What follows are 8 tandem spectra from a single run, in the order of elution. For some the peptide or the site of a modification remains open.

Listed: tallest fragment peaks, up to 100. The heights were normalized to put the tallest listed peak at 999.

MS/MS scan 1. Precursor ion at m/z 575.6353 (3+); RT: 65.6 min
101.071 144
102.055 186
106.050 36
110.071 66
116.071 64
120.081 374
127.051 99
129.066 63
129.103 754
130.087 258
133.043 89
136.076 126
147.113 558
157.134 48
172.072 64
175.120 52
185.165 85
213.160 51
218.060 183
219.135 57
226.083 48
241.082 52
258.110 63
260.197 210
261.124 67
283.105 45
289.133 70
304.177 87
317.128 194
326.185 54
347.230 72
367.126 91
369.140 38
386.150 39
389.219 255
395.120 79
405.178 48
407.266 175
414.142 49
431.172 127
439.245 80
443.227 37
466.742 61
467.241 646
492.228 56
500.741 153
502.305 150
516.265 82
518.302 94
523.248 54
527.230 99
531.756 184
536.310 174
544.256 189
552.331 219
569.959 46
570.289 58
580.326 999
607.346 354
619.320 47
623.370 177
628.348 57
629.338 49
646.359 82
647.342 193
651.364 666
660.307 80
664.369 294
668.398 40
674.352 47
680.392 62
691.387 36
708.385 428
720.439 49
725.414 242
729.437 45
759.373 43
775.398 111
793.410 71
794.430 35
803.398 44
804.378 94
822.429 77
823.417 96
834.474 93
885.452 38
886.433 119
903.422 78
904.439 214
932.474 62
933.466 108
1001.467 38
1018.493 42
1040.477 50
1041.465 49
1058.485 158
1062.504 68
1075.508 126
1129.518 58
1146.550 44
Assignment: no peptide assigned

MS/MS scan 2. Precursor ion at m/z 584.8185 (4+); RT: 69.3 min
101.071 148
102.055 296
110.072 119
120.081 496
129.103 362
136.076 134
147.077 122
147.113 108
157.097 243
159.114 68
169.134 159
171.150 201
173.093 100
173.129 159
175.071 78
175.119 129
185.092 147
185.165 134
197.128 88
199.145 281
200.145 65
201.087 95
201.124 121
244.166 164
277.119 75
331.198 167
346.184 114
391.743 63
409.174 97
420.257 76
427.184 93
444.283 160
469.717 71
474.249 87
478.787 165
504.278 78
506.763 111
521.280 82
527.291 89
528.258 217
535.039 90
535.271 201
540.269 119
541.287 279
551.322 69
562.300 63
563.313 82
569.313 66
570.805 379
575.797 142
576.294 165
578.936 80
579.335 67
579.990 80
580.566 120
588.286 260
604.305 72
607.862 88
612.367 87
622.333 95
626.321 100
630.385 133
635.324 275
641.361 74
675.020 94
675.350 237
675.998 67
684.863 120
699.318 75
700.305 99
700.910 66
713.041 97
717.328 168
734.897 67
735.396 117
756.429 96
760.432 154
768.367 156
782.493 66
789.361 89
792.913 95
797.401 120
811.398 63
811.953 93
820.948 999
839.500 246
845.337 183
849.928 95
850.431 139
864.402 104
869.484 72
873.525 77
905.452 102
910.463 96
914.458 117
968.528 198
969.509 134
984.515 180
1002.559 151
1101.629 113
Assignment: SPDDERKQIVTVEGGLS(-h2o)VISPK
Conf.: very low
Runners-up: SPDDERKQIVTVE(-h2o)GGLSVISPK (very low); SPD(-h2o)DERKQIVTVEGGLSVISPK (very low); SPDD(-h2o)ERKQIVTVEGGLSVISPK (very low)
Fragment assignments (first sequence): y1 147.113, y2 244.166, y3 331.198, y4 444.283, y6 612.367, y8++ 391.743, y9 839.500, y9++ 420.257, b2 185.092, b9++ 535.271, b11++ 635.324, b12++ 684.863, y1-H2O 129.103, b8-H2O++ 469.717, b10-H2O++ 575.797, b10-NH3++ 576.294, b11-H2O++ 626.321, b15-H2O++ 797.401, a2 157.097, precursor-NH3++++ 580.566, imm Q 101.071, imm E 102.055

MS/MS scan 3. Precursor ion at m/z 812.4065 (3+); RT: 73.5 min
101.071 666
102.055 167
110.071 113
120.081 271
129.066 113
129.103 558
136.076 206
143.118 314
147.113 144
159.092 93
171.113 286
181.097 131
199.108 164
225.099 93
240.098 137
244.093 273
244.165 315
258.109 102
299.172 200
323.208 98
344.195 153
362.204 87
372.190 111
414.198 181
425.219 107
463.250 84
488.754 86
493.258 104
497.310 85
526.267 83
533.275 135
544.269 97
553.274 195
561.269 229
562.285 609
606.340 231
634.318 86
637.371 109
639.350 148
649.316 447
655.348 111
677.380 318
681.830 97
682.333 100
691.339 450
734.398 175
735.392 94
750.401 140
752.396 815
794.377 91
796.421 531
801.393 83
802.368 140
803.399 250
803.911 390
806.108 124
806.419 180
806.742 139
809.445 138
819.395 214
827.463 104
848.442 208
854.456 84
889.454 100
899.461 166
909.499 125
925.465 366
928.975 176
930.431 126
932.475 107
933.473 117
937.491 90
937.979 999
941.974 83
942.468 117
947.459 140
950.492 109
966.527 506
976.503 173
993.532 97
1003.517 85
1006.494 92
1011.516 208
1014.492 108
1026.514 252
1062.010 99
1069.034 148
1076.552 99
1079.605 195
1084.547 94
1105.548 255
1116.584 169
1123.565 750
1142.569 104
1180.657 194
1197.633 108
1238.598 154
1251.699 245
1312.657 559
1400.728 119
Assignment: GLQDFPPKSNLDPTIYGEQTSK
Conf.: medium
Fragment assignments: y1 147.113, y4 463.250, y6 649.316, y8 925.465, y9 1026.514, y10 1123.565, y10++ 562.285, y11 1238.598, y16++ 889.454, y17++ 937.979, y18++ 1011.516, y19++ 1069.034, b2 171.113, b3 299.172, b4 414.198, b5 561.269, b10 1084.547, b11 1197.633, b12 1312.657, y1-H2O 129.103, y7-H2O 794.377, y10-H2O 1105.548, y17-H2O++ 928.975, b15-NH3++ 803.911, a2 143.118, a5 533.275, PT-H2O internal 181.097, PT internal 199.108, EQ-H2O internal 240.098, QD internal 244.093, EQ internal 258.109, PPK internal 323.208, PPKSNL internal 637.371, imm Q 101.071, imm E 102.055, imm F 120.081, imm Y 136.076

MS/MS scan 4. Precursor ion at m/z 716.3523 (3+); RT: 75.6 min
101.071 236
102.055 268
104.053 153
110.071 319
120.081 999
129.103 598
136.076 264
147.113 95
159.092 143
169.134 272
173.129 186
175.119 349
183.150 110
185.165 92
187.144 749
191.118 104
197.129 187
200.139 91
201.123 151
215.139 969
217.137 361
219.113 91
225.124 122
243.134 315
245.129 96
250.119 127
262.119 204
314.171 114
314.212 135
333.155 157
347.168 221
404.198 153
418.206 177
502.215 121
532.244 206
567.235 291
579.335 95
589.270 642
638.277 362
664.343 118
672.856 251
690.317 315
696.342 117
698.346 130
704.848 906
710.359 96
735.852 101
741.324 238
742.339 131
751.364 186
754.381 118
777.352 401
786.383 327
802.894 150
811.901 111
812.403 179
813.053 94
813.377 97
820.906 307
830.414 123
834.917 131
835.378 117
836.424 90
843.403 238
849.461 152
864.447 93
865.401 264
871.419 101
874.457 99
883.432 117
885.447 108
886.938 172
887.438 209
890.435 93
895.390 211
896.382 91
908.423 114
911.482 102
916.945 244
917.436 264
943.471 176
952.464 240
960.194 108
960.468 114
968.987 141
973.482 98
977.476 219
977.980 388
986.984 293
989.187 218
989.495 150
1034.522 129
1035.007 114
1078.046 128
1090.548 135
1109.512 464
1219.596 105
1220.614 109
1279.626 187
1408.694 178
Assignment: ELAFNYPSEM(ox)VNGVFERK selected as M+1
Conf.: fairly high
Fragment assignments: y1 147.113, y4 579.335, y7 849.461, y12 1408.694, y12++ 704.848, y13++ 786.383, y14++ 843.403, y15++ 916.945, y16++ 952.464, b2 243.134, b3 314.171, y1-H2O 129.103, y12-CH4SO++ 672.856, y12-NH3++ 696.342, y13-CH4SO++ 754.381, y15-NH3++ 908.423, b2-H2O 225.124, a1 102.055, a2 215.139, AFN internal 333.155, imm M 104.053, imm F 120.081, imm Y 136.076

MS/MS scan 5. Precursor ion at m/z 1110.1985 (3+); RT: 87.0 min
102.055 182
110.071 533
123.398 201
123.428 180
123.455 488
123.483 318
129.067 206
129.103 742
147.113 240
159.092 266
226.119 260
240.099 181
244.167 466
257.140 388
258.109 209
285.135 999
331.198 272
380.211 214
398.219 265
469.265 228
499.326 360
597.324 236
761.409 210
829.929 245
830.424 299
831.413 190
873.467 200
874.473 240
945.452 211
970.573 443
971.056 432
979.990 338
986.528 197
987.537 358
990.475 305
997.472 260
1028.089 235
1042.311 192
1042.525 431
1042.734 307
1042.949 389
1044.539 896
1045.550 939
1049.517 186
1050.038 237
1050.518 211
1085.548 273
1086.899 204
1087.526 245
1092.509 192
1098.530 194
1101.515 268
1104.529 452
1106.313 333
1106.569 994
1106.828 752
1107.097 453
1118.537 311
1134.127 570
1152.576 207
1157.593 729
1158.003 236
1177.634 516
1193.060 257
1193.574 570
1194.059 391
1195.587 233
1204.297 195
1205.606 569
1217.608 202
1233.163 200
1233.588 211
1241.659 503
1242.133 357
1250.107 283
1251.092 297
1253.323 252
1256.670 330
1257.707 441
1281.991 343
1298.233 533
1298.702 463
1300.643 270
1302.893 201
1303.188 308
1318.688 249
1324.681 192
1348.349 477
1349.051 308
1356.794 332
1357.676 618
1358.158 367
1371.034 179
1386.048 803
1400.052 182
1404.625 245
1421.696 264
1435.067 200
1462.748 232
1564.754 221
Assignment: SNN(deam)GLQNTLATDGANKFDFTVQNDGEDVTLK selected as M+1
Conf.: very low
Runners-up: SNNGLQN(deam)TLATDGANKFDFTVQNDGEDVTLK selected as M+1 (very low); SNNGLQNTLATDGANKFDFTVQNDGEDVTLK selected as M+2 (very low); SN(deam)NGLQNTLATDGANKFDFTVQNDGEDVTLK selected as M+1 (very low)
Fragment assignments (first sequence): y1 147.113, y7 761.409, y9 990.475, y10 1118.537, y11 1217.608, y19++ 1049.517, y22++ 1193.060, y1-H2O 129.103, y10-NH3 1101.515, y12-H2O 1300.643, y20-NH3++ 1098.530, b10-NH3 997.472, imm E 102.055

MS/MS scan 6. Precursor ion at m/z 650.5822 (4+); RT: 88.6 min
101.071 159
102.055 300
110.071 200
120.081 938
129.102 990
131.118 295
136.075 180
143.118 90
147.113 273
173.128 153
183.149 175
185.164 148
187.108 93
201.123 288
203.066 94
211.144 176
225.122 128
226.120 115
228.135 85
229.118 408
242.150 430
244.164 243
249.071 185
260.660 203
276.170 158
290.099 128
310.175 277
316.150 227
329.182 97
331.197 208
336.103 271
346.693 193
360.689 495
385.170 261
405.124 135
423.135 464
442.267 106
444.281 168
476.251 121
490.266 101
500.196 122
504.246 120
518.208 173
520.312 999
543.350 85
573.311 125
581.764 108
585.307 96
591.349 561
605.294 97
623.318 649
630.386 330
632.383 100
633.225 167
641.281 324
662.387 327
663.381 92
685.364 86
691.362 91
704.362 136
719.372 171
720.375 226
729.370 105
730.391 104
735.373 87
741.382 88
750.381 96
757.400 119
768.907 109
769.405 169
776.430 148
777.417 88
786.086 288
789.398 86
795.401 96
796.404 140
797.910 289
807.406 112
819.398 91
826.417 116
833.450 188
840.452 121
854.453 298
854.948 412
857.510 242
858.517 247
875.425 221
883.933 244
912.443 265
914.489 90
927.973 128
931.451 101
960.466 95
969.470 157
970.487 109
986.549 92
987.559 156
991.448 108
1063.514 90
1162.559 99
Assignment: FKAEFPIFDKVDVN(deam)GDNAAPLYK
Conf.: fairly high
Fragment assignments: y1 147.113, y2 310.175, y4 520.312, y4++ 260.660, y5 591.349, y6 662.387, y7 776.430, y16++ 883.933, b2 276.170, b4 476.251, b5 623.318, b6 720.375, b6++ 360.689, b7 833.450, b12++ 719.372, b13++ 768.907, b14++ 826.417, b16++ 912.443, b17++ 969.470, y1-H2O 129.102, y9-NH3 931.451, y16-NH3++ 875.425, b17-H2O++ 960.466, KAE internal 329.182, KVDV internal 442.267, FDKV internal 490.266, imm E 102.055, imm F 120.081, imm Y 136.075, b13++ M+1 769.405

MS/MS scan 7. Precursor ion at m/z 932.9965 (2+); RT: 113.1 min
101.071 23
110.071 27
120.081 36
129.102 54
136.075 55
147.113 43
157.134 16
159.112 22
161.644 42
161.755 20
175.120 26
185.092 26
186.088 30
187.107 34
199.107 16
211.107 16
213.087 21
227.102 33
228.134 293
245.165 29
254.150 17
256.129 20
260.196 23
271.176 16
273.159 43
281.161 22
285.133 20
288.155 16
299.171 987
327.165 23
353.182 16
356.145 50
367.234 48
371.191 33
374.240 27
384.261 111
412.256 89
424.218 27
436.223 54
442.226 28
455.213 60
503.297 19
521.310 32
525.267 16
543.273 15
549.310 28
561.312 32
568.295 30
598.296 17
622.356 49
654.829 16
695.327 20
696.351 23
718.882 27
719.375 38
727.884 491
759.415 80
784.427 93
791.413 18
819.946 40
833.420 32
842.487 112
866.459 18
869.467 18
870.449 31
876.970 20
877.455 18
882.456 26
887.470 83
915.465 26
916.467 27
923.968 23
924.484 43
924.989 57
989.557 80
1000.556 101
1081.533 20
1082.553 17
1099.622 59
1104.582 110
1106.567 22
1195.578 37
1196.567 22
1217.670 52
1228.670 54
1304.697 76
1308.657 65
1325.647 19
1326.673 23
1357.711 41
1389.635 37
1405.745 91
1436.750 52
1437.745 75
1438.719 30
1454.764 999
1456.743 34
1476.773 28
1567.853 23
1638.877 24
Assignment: SVTTATSLDFPALSWLR
Conf.: fairly high
Fragment assignments: y1 175.120, y4 561.312, y7 842.487, y8 989.557, y9 1104.582, y10 1217.670, y12 1405.745, y13 1476.773, b2 187.107, b3 288.155, y2-NH3 271.176, b4-H2O 371.191, b5-H2O 442.226, b6-H2O 543.273, a2 159.112, precursor-NH3++ 924.484, imm F 120.081, precursor-NH3++ M+1 924.989

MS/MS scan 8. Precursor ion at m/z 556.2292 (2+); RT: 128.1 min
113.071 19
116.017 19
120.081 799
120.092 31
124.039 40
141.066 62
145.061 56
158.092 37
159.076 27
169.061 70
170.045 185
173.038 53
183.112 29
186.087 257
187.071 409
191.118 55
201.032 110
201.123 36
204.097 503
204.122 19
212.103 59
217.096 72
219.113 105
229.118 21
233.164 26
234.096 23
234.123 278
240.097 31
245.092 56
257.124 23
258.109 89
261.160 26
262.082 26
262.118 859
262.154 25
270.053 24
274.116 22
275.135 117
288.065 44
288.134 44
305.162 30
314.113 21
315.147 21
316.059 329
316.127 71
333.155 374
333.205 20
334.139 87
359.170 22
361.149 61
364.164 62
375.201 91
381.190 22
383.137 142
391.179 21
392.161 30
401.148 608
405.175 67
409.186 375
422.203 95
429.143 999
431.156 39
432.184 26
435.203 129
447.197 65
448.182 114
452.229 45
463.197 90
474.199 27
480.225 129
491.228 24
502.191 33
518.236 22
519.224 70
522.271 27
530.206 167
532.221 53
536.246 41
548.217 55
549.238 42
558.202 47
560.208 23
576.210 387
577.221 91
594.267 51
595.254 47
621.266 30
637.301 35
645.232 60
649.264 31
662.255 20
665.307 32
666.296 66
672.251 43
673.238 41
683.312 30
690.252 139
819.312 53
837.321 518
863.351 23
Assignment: C(pyrocam)GDLFNFANA
Conf.: medium
Fragment assignments: y2 204.097, y3 275.135, y4 422.203, y5 536.246, y6 683.312, b2 201.032, b3 316.059, b4 429.143, b5 576.210, b6 690.252, b7 837.321, y2-H2O 186.087, y2-NH3 187.071, y3-H2O 257.124, y3-NH3 258.109, y4-NH3 405.175, y5-NH3 519.224, b5-H2O 558.202, b7-H2O 819.312, a1 116.017, a2 173.038, a3 288.065, a4 401.148, a5 548.217, a6 662.255, FA-CO internal 191.118, DL-CO internal 201.123, FA internal 219.113, DL internal 229.118, LF-CO internal 233.164, FN-CO internal 234.123, LF internal 261.160, FN internal 262.118, NFA internal 333.155, LFN internal 375.201, FNF internal 409.186, NFAN internal 447.197, FNFA internal 480.225, LFNF internal 522.271, imm F 120.081

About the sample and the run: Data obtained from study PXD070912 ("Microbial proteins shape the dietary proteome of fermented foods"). Experimental condition: material: tempeh; extract: SDS lysate, S-Trap tryptic peptides. Proteins were cut into peptides with trypsin. Mass spectrometer: Orbitrap Exploris 480. Fragmentation method: HCD.